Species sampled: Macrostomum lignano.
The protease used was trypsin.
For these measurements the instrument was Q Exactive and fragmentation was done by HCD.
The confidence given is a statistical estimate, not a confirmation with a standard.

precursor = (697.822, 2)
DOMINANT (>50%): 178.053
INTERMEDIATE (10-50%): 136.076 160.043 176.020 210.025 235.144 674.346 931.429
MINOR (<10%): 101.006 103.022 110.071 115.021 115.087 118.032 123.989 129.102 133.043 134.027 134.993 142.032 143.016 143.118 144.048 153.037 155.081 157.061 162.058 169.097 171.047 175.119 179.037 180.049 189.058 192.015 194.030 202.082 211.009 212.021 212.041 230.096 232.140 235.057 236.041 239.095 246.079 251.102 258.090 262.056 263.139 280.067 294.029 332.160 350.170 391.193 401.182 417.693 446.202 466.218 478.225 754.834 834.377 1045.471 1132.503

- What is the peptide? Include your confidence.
  VYSNPC(+57.02)PVSTDR (confidence 0.99)

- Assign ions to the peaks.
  {"931.429": "y8", "235.144": "a2", "136.076": "Y immonium", "674.346": "y6", "263.139": "b2", "1132.503": "y10", "175.119": "y1", "466.218": "y8++", "478.225": "y4", "834.377": "y7", "1045.471": "y9", "350.170": "b3", "332.160": "b3-H2O", "133.043": "C(cam) immonium", "391.193": "y3", "417.693": "y7++", "446.202": "b4-H2O"}

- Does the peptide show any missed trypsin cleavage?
  The peptide contains none.

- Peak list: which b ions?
  b2 and b3.

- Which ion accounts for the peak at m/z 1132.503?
  m/z 1132.503 represents y10, namely the last 10 residues (SNPCPVSTDR), charge 1+.